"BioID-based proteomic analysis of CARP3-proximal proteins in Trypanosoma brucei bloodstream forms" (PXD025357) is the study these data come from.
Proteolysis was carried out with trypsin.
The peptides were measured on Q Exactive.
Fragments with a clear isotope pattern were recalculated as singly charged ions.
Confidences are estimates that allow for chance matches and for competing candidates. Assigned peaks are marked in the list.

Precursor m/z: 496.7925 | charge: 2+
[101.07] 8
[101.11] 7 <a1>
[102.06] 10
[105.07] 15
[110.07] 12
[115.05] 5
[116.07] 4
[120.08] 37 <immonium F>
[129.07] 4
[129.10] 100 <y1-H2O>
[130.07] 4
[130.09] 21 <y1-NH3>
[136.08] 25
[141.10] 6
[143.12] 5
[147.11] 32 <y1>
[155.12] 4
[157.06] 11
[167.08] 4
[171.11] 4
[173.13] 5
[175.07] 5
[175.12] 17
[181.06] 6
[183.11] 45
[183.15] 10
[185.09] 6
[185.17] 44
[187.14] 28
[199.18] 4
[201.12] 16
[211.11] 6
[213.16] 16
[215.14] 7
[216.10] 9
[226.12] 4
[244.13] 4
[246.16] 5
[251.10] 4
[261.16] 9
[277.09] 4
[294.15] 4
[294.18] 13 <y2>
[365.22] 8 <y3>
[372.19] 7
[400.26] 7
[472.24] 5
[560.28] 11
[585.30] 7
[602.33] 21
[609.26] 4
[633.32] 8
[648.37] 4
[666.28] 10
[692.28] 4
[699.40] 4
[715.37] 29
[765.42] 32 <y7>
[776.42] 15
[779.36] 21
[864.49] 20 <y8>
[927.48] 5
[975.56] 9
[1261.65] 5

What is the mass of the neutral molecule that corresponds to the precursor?
The calculation (m/z − 1.00728) × 2 returns 991.570 Da.

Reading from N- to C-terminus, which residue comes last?
Lysine, i.e. K.

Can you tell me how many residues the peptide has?
The peptide is 9 residues long.

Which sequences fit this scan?
KVADTIAFK
Certainty: 99%